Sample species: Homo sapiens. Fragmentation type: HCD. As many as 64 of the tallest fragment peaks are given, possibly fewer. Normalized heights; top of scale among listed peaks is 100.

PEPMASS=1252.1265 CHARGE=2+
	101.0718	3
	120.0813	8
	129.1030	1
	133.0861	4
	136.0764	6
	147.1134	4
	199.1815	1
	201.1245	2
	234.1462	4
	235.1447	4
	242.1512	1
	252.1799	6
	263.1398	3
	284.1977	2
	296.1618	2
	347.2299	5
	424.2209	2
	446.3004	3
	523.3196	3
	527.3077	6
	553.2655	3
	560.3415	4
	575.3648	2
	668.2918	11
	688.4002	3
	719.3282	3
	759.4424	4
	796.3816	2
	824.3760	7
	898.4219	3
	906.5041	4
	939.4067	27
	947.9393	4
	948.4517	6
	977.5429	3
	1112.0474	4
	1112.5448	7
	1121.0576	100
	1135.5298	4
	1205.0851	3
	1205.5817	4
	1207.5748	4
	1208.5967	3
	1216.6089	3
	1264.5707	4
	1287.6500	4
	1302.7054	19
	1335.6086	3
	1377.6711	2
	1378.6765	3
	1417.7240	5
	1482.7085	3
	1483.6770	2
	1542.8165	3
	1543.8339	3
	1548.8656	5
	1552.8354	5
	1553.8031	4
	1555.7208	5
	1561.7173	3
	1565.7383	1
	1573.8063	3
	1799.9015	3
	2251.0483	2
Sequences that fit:
- YVPPTQEDGVDPVEAFAQNVLSK (0.99)
Modifications: none; Molecular formula: C112H171N27O38; Calculated monoisotopic mass: 2502.2278 Da; Explained intensity: 60%; Bond coverage: 13 of 22; Taxon: Homo sapiens; Order not shown by the fragments: Y1-V2, P3-D8, G9-V10, P12-E14
Assigned peaks: 147.1134 is y1 | 234.1462 is y2 | 347.2299 is y3 | 446.3004 is y4 | 560.3415 is y5 | 688.4002 is y6 | 759.4424 is y7 | 906.5041 is y8 | 977.5429 is y9 | 1302.7054 is y12 | 1417.7240 is y13 | 1573.8063 is y15 | 1121.0576 is y21^2 | 263.1398 is b2 | 129.1030 is y1-H2O | 1799.9015 is y17-H2O | 1112.0474 is y21-H2O^2 | 1112.5448 is y21-NH3^2 | 235.1447 is a2 | 201.1245 is int. LS | 296.1618 is int. PPT | 424.2209 is int. PPTQ | 553.2655 is int. PPTQE | 668.2918 is int. PPTQED | 101.0718 is imm Q | 120.0813 is imm F | 136.0764 is imm Y